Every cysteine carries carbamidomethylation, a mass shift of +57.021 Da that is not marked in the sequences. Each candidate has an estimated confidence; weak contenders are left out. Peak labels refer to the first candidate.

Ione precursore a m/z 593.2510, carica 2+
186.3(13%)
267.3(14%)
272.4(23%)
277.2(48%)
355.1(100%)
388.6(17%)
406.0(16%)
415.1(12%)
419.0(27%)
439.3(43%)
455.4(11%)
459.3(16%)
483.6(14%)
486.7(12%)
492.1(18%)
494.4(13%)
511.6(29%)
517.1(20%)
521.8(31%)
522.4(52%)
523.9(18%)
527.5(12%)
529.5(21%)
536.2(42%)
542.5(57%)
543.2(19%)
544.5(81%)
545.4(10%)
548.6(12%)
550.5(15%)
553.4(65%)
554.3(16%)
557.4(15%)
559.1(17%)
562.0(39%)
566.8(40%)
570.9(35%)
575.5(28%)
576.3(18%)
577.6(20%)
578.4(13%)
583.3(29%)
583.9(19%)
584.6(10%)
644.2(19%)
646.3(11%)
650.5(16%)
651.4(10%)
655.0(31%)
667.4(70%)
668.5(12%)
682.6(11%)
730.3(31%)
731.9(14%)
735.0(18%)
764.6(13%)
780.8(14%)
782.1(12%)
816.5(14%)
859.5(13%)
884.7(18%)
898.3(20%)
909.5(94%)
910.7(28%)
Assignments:
  272.4 y2
  439.3 y3
  553.4 y4
  667.4 y5
  909.5 y7
  277.2 b2
  816.5 b7-H3PO4
  455.4 y4-H3PO4 or y7 2+
  544.5 precursor-H3PO4 2+
  584.6 precursor-H2O 2+
  554.3 y4 isotope
  668.5 y5 isotope
  910.7 y7 isotope
Peptide candidates: {"FEEINNS(+79.97)PR": "near certain, 99%"}
Modifications: phosphorylation on S7
Calculated mass: 1184.4863 Da
Error: +1.0 ppm
Matched intensity: 31%
Cleavages seen: 5 of 8
Protein match: Protein WEAK CHLOROPLAST MOVEMENT UNDER BLUE LIGHT-like 3 (WEL3, Q9FMN1)
Location: 565-573
Species: Arabidopsis thaliana

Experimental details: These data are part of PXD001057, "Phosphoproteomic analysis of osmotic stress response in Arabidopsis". In terms of species, the sample is from Arabidopsis thaliana. Seedlings grown in liquid culture 10 d with 14N or 15N nitrogen; mixed 1:1 (treated/control); soluble proteins methanol/chloroform precipitated, trypsin digested, SCX fractionated, TiO2 phosphopeptide enrichment, LC-MS/MS on LTQ Orbitrap. Experimental condition: strain: Columbia-0; genotype: wild type; time: 10 d growth, 5 min treatment; medium: modified Murashige and Skoog liquid medium with 1% sucrose; extract: soluble fraction, phosphopeptides enriched by TiO2; fraction: SCX fraction 6. Instrument: LTQ Orbitrap. Expect fragment mass errors of up to 0.5 m/z.